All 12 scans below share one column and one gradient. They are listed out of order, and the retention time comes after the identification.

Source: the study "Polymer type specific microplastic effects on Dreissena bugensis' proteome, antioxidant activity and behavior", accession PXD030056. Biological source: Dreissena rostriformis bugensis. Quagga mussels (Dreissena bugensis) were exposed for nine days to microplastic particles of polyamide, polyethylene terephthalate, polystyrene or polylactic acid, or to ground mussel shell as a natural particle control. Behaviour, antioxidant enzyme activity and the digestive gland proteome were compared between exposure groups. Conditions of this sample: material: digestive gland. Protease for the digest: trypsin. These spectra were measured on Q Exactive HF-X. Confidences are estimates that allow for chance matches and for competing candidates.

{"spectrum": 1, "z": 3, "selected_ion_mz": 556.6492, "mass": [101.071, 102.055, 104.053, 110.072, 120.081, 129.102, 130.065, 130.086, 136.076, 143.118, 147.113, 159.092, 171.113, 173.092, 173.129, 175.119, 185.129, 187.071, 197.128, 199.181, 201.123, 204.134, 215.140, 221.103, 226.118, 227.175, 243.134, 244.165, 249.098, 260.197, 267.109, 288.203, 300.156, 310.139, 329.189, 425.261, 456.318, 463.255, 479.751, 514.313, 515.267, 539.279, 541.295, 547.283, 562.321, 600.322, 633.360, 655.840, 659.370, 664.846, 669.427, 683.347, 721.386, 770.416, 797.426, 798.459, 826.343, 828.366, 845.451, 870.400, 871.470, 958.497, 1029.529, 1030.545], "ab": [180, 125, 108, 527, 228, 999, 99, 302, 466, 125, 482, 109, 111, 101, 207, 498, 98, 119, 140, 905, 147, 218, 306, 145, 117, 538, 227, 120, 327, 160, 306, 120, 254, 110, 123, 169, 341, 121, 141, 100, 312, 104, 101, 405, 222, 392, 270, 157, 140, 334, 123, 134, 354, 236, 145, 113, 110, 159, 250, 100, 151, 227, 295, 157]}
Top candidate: LLLEGIASTHAHHLR 99%
Fragment ions:
102.055  imm. E
110.072  imm. H
175.119  y1
199.181  a2
227.175  b2
288.203  y2
300.156  internal LEG
425.261  y3
479.751  y8^2
515.267  y9^2
562.321  y4
600.322  y11^2
633.360  y5
655.840  y12-18^2
664.846  y12^2
721.386  y13^2
770.416  y6
871.470  y7
958.497  y8
1029.529  y9
Eluted at 60.0 min

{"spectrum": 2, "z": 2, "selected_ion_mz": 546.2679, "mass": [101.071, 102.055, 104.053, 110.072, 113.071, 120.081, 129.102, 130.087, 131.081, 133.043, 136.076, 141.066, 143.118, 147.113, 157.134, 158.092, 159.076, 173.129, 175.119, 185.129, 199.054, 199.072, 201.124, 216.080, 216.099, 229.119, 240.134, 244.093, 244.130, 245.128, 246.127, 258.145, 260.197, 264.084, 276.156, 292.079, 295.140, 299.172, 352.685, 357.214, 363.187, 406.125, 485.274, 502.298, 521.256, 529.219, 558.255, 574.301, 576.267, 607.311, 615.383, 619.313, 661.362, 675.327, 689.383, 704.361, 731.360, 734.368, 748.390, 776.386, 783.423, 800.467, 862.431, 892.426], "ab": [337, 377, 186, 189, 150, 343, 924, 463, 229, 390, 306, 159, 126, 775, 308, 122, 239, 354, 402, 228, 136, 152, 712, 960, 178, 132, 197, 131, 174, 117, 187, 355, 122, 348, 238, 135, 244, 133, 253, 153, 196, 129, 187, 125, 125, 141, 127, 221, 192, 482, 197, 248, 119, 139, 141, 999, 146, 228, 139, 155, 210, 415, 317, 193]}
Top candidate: C(cam)MNALQQVK 99%
Fragment ions:
101.071  imm. Q
104.053  imm. M
129.102  y1-18
130.087  y1-17
133.043  a1
147.113  y1
264.084  a2
292.079  b2
299.172  internal NAL
357.214  y3-17
406.125  b3
485.274  y4-17
502.298  y4
615.383  y5
800.467  y7
Eluted at 52.3 min

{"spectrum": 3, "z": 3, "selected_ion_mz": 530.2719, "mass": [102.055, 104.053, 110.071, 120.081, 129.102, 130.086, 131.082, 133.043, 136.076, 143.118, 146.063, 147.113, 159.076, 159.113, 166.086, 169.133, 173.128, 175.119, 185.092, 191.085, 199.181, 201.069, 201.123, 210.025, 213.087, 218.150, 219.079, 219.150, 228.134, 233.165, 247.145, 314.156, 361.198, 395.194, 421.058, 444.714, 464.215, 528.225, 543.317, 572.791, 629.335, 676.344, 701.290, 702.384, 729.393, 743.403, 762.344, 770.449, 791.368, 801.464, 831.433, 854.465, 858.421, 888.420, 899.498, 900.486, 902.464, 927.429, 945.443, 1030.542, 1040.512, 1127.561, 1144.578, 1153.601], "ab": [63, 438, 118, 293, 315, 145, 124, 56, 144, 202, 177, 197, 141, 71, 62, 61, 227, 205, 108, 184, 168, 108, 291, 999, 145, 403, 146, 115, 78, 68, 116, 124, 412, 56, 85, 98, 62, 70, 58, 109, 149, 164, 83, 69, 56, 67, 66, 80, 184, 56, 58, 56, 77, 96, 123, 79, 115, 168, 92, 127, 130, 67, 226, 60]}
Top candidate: MSLINMEARPLDAK 90%
Fragment ions:
102.055  imm. E
104.053  imm. M
129.102  y1-18
130.086  y1-17
147.113  y1
191.085  a2
201.069  b2-18
201.123  y2-17
218.150  y2
219.079  b2
314.156  b3-18
543.317  y5
572.791  y10^2
629.335  y11^2
729.393  y13^2
770.449  y7
899.498  y8
1030.542  y9
1127.561  y10-17
1144.578  y10
Eluted at 86.6 min

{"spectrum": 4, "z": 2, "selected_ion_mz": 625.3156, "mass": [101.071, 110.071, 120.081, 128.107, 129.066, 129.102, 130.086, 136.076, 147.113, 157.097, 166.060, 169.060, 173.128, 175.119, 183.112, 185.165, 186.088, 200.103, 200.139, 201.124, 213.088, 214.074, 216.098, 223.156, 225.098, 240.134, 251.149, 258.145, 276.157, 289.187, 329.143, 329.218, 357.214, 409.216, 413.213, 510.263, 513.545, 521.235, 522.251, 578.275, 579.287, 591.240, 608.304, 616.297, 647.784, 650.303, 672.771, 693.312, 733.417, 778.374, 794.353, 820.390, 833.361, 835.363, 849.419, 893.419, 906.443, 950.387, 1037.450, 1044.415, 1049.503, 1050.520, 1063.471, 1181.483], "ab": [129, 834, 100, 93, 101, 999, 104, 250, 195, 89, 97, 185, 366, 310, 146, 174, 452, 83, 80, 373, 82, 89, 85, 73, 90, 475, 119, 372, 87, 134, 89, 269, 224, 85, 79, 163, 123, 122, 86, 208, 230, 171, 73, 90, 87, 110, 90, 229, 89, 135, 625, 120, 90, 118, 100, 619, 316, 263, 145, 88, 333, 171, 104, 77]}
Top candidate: VTGVVTDSSDAAK 99%
Fragment ions:
129.102  y1-18
130.086  y1-17
147.113  y1
173.128  a2
183.112  b2-18
200.139  y2-18
201.124  b2
240.134  b3-18
258.145  b3
289.187  y3
329.218  a4
357.214  b4
578.275  y6
693.312  y7
794.353  y8
893.419  y9
1049.503  y11
Eluted at 40.2 min

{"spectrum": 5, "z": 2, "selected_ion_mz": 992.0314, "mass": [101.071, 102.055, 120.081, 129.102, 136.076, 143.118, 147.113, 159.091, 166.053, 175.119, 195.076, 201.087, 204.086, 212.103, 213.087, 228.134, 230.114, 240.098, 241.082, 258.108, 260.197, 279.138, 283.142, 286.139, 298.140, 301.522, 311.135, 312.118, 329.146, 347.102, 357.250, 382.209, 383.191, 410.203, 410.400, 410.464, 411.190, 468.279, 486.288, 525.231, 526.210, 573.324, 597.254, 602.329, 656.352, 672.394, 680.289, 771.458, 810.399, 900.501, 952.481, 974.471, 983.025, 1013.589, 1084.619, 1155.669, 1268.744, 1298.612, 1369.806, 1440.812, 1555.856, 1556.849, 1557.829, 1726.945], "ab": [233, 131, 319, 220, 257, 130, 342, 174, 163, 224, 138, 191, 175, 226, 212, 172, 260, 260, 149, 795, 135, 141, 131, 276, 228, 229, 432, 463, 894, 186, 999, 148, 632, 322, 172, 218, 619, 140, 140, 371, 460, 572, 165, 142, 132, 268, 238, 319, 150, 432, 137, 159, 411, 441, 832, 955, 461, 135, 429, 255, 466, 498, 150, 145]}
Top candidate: QEAVDATLAALEVVSEPLK 99%
Fragment ions:
101.071  a1
102.055  imm. E
129.102  y1-18
147.113  y1
201.087  internal EA
230.114  a2
240.098  b2-18
241.082  b2-17
258.108  b2
260.197  y2
286.139  internal AVD
311.135  b3-18
312.118  b3-17
329.146  b3
357.250  y3
410.203  b4-18
411.190  b4-17
468.279  y4-18
486.288  y4
525.231  b5-18
526.210  b5-17
573.324  y5
597.254  b6-17
672.394  y6
771.458  y7
810.399  b8-18
900.501  y8
952.481  b10-18
983.025  precursor-18^2
1013.589  y9
1084.619  y10
1155.669  y11
1268.744  y12
1369.806  y13
1555.856  y15
1556.849  y15+i
Eluted at 158.3 min

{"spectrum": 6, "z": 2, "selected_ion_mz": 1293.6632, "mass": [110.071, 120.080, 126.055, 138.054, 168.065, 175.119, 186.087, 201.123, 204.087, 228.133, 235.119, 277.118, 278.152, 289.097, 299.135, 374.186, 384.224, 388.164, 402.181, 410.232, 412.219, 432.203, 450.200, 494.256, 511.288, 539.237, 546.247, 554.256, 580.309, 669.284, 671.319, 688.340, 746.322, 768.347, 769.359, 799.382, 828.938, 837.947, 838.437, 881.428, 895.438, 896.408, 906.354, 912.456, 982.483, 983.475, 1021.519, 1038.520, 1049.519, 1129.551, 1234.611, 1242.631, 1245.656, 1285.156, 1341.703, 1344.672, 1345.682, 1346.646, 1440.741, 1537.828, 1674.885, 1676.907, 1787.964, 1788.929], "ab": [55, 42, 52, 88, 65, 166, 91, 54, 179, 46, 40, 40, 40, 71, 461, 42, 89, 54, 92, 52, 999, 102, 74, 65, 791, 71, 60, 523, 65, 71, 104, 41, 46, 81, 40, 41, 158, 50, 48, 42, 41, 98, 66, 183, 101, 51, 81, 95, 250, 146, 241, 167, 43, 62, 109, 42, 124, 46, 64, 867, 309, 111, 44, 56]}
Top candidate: (ac)-AANLVC(cam)QIHPVVLFTIVDSYER 90%
Fragment ions:
110.071  imm. H
120.080  imm. F
175.119  y1
186.087  internal AN
228.133  internal NL
235.119  internal HP
289.097  internal C(cam)Q
299.135  b3
384.224  a4
388.164  internal VC(cam)Q
402.181  internal C(cam)QI
412.219  b4
450.200  y3-17
494.256  b5-17
511.288  b5
539.237  internal C(cam)QIH
554.256  y4
669.284  y5
671.319  b6
768.347  y6
799.382  b7
828.938  y14-18^2
837.947  y14^2
881.428  y7
895.438  b8-17
912.456  b8
982.483  y8
1021.519  a9
1049.519  b9
1129.551  y9
1242.631  y10
1285.156  precursor-17^2
1341.703  y11
1537.828  y13
1674.885  y14
1787.964  y15
Eluted at 180.2 min

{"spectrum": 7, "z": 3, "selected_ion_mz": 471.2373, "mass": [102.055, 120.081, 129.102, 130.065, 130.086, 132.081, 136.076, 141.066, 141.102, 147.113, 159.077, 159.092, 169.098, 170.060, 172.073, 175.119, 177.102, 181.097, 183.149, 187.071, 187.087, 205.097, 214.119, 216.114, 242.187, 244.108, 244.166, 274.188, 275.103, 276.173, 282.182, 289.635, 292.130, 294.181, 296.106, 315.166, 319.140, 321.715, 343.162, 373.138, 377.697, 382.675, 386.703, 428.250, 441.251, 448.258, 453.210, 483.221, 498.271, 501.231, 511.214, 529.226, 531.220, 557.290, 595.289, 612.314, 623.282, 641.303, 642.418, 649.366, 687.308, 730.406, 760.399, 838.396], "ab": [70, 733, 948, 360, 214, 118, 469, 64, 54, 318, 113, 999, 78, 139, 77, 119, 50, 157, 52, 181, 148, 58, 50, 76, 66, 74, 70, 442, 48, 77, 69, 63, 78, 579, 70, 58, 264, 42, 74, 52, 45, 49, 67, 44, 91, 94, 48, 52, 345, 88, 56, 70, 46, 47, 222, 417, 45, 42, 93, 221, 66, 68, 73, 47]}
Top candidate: IKGEEGWNGFFK 99%
Fragment ions:
102.055  imm. E
120.081  imm. F
129.102  y1-18
130.086  y1-17
141.102  b3-18^2
147.113  y1
159.077  internal GE-28
159.092  imm. W
172.073  internal NG
177.102  internal GF-28
187.071  internal GE
205.097  internal GF
216.114  internal GW-28
242.187  b2
244.108  internal GW
276.173  y2-18
282.182  b3-17
294.181  y2
315.166  internal KGE
319.140  internal NGF
373.138  internal GEEG
428.250  b4
441.251  y3
498.271  y4
557.290  b5
595.289  y5-17
612.314  y5
641.303  y11-17^2
838.396  y7-17
Eluted at 85.5 min

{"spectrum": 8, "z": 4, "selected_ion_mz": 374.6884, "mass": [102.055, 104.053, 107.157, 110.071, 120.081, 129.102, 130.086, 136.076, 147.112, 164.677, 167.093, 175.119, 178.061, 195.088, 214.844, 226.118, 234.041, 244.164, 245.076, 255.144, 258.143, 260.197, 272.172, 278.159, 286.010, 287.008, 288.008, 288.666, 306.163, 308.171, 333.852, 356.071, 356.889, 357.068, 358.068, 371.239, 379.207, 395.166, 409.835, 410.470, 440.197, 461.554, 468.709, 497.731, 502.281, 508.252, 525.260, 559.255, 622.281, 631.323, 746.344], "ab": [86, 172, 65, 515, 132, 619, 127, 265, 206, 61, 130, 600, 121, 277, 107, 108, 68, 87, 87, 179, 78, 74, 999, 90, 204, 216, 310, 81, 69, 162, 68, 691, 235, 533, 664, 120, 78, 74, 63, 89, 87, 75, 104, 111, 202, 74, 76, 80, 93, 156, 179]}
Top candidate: LGHAENKDEMVPR 99%
Fragment ions:
102.055  imm. E
104.053  imm. M
110.071  imm. H
175.119  y1
255.144  y2-17
272.172  y2
308.171  b3
371.239  y3
379.207  b4
395.166  internal GHAE
461.554  y12^3
497.731  b9^2
502.281  y4
508.252  b5
631.323  y5
746.344  y6
Eluted at 31.7 min

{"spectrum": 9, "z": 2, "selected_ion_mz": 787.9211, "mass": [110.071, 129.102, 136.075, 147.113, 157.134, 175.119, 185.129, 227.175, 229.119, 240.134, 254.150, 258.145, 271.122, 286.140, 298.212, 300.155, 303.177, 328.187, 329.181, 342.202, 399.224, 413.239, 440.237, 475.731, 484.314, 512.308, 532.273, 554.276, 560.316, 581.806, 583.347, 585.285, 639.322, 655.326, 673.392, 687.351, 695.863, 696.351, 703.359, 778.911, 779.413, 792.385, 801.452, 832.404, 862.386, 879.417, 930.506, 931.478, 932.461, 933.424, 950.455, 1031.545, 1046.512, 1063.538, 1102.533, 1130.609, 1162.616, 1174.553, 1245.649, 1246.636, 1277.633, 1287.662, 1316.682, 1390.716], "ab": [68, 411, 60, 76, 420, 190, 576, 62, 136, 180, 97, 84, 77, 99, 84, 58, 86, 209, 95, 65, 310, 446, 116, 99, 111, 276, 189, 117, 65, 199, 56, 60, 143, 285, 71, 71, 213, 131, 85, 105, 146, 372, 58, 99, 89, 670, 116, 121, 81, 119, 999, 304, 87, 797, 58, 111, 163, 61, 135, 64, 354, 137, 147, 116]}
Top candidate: AIIDVLASHTNHQR 99%
Fragment ions:
110.071  imm. H
157.134  a2
175.119  y1
185.129  b2
227.175  internal II
229.119  internal ID
298.212  b3
303.177  y2
328.187  internal IDV
342.202  internal IID
399.224  internal DVLA
413.239  b4
440.237  y3
475.731  y8^2
484.314  a5
512.308  b5
532.273  y9^2
554.276  y4
581.806  y10^2
639.322  y11^2
655.326  y5
687.351  y12-17^2
695.863  y12^2
778.911  precursor-18^2
779.413  precursor-17^2
792.385  y6
862.386  y7-17
879.417  y7
933.424  y8-17
950.455  y8
1046.512  y9-17
1063.538  y9
1162.616  y10
1277.633  y11
1390.716  y12
Eluted at 66.0 min

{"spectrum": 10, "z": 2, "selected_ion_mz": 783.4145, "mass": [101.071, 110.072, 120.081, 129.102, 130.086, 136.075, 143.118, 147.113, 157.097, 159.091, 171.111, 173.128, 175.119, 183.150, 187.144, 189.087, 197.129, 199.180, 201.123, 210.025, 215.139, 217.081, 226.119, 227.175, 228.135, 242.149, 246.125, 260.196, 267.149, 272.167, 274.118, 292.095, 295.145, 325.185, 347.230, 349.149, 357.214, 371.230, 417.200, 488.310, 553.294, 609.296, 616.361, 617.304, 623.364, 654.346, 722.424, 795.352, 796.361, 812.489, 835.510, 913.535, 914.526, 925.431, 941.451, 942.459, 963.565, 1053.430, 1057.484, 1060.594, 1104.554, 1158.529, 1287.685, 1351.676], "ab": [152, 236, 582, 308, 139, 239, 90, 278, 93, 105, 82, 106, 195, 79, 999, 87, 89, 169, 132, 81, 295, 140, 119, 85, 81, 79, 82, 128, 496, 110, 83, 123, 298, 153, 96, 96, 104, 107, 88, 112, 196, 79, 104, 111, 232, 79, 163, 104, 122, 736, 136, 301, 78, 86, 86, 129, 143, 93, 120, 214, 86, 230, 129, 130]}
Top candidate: TIGSM(ox)FTPVQVEIK 99%
Fragment ions:
101.071  imm. Q
120.081  imm. F
129.102  y1-18
130.086  y1-17
147.113  y1
187.144  a2
197.129  b2-18
215.139  b2
260.196  y2
292.095  internal GSM(ox)
325.185  internal PVQ
371.230  y3-18
488.310  y4
553.294  internal PVQVE
616.361  y5
812.489  y7
913.535  y8
1060.594  y9
1287.685  y12-64
1351.676  y12
Eluted at 99.4 min

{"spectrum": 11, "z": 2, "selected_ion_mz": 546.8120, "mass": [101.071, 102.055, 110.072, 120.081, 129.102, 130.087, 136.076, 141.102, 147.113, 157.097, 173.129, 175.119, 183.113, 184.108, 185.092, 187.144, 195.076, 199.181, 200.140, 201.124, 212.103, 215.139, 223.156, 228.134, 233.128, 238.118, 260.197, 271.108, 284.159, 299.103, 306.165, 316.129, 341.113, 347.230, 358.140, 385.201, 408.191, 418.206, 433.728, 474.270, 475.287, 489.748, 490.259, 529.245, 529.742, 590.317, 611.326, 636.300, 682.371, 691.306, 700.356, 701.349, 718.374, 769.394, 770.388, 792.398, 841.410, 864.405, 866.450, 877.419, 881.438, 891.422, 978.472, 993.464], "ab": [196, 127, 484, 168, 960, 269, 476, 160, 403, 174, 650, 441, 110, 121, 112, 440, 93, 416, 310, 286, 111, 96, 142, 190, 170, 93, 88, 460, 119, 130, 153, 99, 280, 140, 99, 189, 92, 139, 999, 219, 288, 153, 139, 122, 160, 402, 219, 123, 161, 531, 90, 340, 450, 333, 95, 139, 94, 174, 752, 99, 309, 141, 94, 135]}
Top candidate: LLPSAHAVER 99%
Fragment ions:
102.055  imm. E
110.072  imm. H
175.119  y1
199.181  a2
306.165  y5^2
385.201  y7^2
433.728  y8^2
474.270  y4
611.326  y5
682.371  y6
769.394  y7
866.450  y8
Eluted at 43.4 min

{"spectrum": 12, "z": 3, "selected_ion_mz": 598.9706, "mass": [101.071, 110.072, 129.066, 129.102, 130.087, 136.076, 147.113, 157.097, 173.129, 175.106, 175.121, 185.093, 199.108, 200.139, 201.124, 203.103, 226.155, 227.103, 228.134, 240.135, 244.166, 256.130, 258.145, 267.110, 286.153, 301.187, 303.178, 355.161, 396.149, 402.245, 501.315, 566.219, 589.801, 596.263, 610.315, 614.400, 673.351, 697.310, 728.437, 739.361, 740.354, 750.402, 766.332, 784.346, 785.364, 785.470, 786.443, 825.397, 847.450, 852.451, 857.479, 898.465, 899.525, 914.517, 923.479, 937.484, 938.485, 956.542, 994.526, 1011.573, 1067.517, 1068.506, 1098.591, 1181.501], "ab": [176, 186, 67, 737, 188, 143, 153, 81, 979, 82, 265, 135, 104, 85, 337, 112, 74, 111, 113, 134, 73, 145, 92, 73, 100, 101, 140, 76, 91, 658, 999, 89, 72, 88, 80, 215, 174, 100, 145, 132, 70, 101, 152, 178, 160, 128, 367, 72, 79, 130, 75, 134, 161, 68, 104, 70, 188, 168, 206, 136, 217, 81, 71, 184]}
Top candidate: TVEEHTSPEGNIVVQR 99%
Fragment ions:
101.071  imm. Q
110.072  imm. H
157.097  internal SP-28
173.129  a2
175.121  y1
185.093  internal SP
199.108  internal PE-28
200.139  internal NI-28
201.124  b2
227.103  internal PE
228.134  internal NI
267.110  internal EH
286.153  y2-17
303.178  y2
396.149  internal EEH
402.245  y3
501.315  y4
596.263  b5
614.400  y5
697.310  b6
728.437  y6
766.332  b7-18
784.346  b7
785.470  y7
914.517  y8
994.526  y9-17
1011.573  y9
1098.591  y10
1181.501  b11
Eluted at 51.7 min